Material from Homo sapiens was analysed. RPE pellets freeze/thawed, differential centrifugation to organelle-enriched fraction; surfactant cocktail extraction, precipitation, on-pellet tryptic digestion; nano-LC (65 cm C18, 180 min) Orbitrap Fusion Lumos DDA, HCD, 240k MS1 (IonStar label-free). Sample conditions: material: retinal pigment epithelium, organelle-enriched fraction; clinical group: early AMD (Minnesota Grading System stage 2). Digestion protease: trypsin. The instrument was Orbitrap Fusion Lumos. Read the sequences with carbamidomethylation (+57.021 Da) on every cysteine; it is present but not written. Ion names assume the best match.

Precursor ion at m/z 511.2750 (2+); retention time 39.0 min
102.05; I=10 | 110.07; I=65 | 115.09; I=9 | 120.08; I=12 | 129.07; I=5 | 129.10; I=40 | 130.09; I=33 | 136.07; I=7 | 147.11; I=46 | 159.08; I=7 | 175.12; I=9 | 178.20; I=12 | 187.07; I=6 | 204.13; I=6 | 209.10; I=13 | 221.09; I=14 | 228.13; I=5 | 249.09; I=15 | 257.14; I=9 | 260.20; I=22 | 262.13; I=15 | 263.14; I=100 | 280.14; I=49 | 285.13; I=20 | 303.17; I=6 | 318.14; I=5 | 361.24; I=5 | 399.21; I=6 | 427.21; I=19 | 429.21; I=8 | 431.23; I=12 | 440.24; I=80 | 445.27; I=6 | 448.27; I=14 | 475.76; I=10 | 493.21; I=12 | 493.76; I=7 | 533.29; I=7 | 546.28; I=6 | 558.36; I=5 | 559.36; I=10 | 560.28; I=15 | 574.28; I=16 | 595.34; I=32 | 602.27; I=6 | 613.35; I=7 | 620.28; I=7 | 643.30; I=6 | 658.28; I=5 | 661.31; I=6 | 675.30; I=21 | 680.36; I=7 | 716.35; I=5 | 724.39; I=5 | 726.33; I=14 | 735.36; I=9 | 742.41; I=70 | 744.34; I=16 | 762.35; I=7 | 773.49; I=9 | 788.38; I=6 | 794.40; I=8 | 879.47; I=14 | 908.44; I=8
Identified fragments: imm H (110.07) | a2 (115.09) | imm F (120.08) | y1-H2O (129.10) | y1-NH3 (130.09) | y1 (147.11) | int(AH) (209.10) | int(HF-CO) (257.14) | y2 (260.20) | b3-H2O (262.13) | b3 (280.14) | int(HF) (285.13) | y3 (361.24) | a4 (399.21) | b4 (427.21) | y7-H2O^2+ (431.23) | y7^2+ (440.24) | y4 (448.27) | y8^2+ (475.76) | a5 (546.28) | b5 (574.28) | y5 (595.34) | b6-H2O (643.30) | b6 (661.31) | y6-H2O (724.39) | y6 (742.41) | b7-H2O (744.34) | b7 (762.35) | y7 (879.47)
Best hit: AAHFFSTLK, 99%
Modifications: none
Precursor mass error: -3.7 ppm
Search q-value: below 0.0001
Observed mass: 1020.535 Da